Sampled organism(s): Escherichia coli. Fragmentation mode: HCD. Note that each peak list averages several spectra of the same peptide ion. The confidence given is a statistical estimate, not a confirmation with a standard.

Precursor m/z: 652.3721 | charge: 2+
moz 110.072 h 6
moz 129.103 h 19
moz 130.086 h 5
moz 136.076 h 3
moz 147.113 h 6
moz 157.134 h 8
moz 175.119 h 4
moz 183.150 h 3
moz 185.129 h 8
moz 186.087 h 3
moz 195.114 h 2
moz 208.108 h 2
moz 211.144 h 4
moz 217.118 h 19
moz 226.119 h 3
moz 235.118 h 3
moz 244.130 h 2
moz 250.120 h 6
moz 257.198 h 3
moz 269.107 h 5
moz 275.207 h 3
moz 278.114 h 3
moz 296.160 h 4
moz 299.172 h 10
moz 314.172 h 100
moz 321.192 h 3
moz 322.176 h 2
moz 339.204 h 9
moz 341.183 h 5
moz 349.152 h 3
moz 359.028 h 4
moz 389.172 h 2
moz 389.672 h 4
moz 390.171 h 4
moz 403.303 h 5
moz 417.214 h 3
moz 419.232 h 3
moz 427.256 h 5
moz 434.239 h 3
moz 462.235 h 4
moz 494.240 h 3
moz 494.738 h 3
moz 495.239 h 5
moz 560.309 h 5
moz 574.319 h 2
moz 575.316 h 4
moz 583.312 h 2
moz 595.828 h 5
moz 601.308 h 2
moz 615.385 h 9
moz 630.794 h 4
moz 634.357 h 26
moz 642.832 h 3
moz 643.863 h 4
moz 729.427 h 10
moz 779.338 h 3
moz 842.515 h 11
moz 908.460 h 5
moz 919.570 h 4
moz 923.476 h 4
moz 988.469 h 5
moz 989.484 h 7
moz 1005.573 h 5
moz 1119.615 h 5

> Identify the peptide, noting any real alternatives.
LANYLNPDKKK
Estimated confidence: 0.99
Other candidates: none

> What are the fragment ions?
147.113,y1
275.207,y2
403.303,y3
615.385,y5
729.427,y6
842.515,y7
1005.573,y8
1119.615,y9
560.309,y9++
595.828,y10++
185.129,b2
299.172,b3
462.235,b4
575.316,b5
129.103,y1-H2O
130.086,y1-NH3
257.198,y2-H2O
157.134,a2
434.239,a4
643.863,parent-NH3++
341.183,internal PDK
349.152,internal ANY
136.076,Imm-Y

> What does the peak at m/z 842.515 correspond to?
The ion at m/z 842.515 is y7, corresponding to the last 7 residues (LNPDKKK), charge 1+.

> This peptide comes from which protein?
Lipoate-protein ligase A (lplA, P32099), residues 162 to 172.

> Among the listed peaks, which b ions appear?
b2, b3, b4 and b5.

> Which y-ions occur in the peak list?
y1, y2, y3, y5, y6, y7, y8, y9 and y10.